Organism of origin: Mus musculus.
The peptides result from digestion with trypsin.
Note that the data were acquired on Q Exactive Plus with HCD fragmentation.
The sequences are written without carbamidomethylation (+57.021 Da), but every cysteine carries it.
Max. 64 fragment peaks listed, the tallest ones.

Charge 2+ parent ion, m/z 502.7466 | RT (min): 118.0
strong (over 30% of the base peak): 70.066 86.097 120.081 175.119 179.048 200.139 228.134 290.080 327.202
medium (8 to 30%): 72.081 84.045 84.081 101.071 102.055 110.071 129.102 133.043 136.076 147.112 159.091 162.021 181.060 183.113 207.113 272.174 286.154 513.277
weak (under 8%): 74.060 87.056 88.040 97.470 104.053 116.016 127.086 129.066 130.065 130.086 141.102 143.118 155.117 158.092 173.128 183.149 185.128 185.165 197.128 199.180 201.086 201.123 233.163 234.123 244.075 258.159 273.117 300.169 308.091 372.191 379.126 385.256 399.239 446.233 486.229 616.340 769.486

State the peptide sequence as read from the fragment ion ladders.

The neutral mass is 1003.479 Da for the 2+ precursor at m/z 502.7466.

The y series goes from the C-terminus, and its starting value is water plus a proton (19.018):
y1 179.048: +160.030 = C(+57.02)
y2 308.091: +129.043 = E
y3 379.126: +71.035 = A
Intact peptide (MH+) less the final y ion: 625.36 = residues not identified by this step

Starting from a proton (1.007), the b series reads from the N-terminus:
b2 228.134: +227.127 = a gap that fits A + R, or L/I + N, or Q + V (order open)
b3 327.202: +99.068 = V
b4 513.277: +186.075 = W

From b 513.277, y 379.126 and the neutral mass: 113.09 = L/I

These singly charged ions give only part of the sequence: (227.127 Da)VWLAEC. L = Leu or Ile.

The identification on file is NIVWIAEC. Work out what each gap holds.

- NI: calculated 227.127, observed 227.127
The whole peptide comes to 1003.480 Da, against 1003.479 measured.

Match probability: 99%
Peaks accounted for: imm(V) = 72.081; imm(E-H2O) = 84.045; imm(L/I) = 86.097; a1 = 87.056; imm(E) = 102.055; imm(C(cam)) = 133.043; imm(W) = 159.091; y1 = 179.048; internal IA = 185.128; a2 = 200.139; internal AE = 201.086; b2 = 228.134; internal VW-CO = 258.159; internal WI-CO = 272.174; internal VW = 286.154; y2-H2O = 290.080; internal WI = 300.169; y2 = 308.091; b3 = 327.202; y3 = 379.126; internal IVW = 399.239; b4 = 513.277